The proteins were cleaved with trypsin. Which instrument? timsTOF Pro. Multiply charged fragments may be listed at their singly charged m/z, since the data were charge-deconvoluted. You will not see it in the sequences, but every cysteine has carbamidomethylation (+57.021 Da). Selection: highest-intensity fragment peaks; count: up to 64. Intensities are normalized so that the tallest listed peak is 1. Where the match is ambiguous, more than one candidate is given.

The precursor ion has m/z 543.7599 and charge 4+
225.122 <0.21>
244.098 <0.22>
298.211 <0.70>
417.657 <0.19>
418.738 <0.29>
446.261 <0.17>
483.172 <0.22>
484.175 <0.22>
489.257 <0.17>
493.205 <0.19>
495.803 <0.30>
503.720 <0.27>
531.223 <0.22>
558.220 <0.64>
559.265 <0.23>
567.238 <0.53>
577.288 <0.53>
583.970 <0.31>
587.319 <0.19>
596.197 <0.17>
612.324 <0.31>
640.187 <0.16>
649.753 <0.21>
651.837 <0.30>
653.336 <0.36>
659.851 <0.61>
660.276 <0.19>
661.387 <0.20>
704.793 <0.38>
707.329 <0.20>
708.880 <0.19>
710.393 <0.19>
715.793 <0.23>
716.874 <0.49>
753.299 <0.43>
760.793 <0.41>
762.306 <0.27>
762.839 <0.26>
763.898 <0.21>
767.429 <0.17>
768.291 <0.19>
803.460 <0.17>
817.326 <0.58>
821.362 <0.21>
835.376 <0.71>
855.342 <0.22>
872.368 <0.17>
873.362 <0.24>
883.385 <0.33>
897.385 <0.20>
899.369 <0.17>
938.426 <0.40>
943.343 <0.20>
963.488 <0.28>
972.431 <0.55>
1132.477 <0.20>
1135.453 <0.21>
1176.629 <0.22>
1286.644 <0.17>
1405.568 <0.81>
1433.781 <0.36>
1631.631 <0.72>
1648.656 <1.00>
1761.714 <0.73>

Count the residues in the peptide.
The peptide has 17 residues.

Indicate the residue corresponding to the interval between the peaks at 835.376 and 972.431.
A gap of 137.055 fits histidine (H), residue mass 137.059.

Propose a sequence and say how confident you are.
LLALLQDSWCHEENCKR
Match confidence: 99%

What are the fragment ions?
{"y12": 1648.656, "y10": 1405.568, "y13": 1761.714, "y12-NH3": 1631.631, "y6": 835.376, "b3": 298.211, "y8-NH3++": 558.220, "y7": 972.431, "y4": 577.288, "y11++": 760.793, "int WCH": 484.175, "y8": 1132.477, "y13-H2O++": 872.368}

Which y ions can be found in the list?
y4, y6, y7, y8, y10, y11, y12 and y13.

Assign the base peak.
At m/z 1648.656 the ion is y12, which denotes the last 12 residues (QDSWCHEENCKR), charge 1+.